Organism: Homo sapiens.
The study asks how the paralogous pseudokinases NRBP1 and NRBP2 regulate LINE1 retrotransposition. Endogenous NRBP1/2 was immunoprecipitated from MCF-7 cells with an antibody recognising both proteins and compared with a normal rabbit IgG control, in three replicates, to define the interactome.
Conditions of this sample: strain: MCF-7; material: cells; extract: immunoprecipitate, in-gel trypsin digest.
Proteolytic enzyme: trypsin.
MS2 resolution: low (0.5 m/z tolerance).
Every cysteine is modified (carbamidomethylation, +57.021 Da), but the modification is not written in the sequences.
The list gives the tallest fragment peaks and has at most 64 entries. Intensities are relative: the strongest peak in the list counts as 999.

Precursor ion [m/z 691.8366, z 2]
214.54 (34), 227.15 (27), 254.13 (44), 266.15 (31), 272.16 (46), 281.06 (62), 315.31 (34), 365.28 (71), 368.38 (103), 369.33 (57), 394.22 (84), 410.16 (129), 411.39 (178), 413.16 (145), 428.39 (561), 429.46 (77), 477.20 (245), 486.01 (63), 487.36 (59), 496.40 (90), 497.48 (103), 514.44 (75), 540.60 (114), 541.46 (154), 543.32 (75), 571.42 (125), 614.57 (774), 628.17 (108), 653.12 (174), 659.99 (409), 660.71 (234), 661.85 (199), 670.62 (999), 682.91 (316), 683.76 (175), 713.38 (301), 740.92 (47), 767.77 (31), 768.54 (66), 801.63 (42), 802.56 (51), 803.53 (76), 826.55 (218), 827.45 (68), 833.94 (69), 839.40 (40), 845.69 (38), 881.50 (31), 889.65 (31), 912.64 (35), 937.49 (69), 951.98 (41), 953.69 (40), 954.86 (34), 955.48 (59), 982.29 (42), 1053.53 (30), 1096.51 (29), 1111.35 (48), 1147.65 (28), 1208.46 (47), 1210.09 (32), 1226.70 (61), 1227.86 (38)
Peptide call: (+26)-EAGEQGDIEPRR
Probability: 0.90
Mods: an acetaldehyde adduct on the N-terminus; Precursor error: +0.0 ppm; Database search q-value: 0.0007; Source protein: Ras GTPase-activating protein-binding protein 1 (G3BP1, Q13283); Position in protein: 321-332; Order not fixed by the main ion series: G3-E4, G6-D7, P10-R12
Marked peaks:
214.54 34 n/a
227.15 27 b2
254.13 44 n/a
266.15 31 b3-H2O
272.16 46 n/a
281.06 62 n/a
315.31 34 n/a
365.28 71 n/a
368.38 103 n/a
369.33 57 n/a
394.22 84 n/a
410.16 129 n/a
411.39 178 y3-NH3
413.16 145 b4
428.39 561 y3
429.46 77 y3 isotope
477.20 245 n/a
486.01 63 y8^2
487.36 59 n/a
496.40 90 n/a
497.48 103 n/a
514.44 75 n/a
540.60 114 n/a
541.46 154 b5
543.32 75 n/a
571.42 125 n/a
614.57 774 y11^2
628.17 108 n/a
653.12 174 n/a
659.99 409 n/a
660.71 234 n/a
661.85 199 n/a
670.62 999 y5
682.91 316 precursor-H2O^2
683.76 175 n/a
713.38 301 b7
740.92 47 n/a
767.77 31 n/a
768.54 66 y6-NH3
801.63 42 n/a
802.56 51 n/a
803.53 76 n/a
826.55 218 b8
827.45 68 b8 isotope
833.94 69 n/a
839.40 40 n/a
845.69 38 n/a
881.50 31 n/a
889.65 31 n/a
912.64 35 n/a
937.49 69 b9-H2O
951.98 41 n/a
953.69 40 y8-NH3
954.86 34 n/a
955.48 59 b9
982.29 42 n/a
1053.53 30 n/a
1096.51 29 n/a
1111.35 48 n/a
1147.65 28 n/a
1208.46 47 n/a
1210.09 32 n/a
1226.70 61 n/a
1227.86 38 n/a